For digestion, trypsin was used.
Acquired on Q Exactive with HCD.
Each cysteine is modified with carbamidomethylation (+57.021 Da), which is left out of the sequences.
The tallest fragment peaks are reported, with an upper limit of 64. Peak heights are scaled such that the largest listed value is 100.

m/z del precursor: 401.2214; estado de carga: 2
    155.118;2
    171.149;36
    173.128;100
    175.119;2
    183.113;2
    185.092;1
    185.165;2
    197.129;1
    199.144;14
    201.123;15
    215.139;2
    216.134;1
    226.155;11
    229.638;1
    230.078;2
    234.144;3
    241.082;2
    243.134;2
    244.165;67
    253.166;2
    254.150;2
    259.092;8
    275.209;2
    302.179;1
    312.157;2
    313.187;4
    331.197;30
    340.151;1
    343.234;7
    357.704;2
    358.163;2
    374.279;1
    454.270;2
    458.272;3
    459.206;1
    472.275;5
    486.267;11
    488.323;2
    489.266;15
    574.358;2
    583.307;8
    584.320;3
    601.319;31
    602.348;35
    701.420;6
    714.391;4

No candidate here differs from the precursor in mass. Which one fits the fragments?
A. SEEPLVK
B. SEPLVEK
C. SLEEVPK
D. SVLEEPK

C, peptide SLEEVPK.

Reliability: almost certain
Peak assignments:
a2+: 173.13
b2-H2O+: 183.11
int(VP): 197.13
b2+: 201.12
int(LE-CO): 215.14
y2-H2O+: 226.16
int(EE-H2O): 241.08
int(LE): 243.13
y2+: 244.17
int(EE): 259.09
b3-H2O+: 312.16
int(EEV-H2O): 340.15
y3+: 343.23
y6++: 357.70
int(EEV): 358.16
y4-H2O+: 454.27
b4+: 459.21
y4+: 472.28
y5-H2O+: 583.31
y5+: 601.32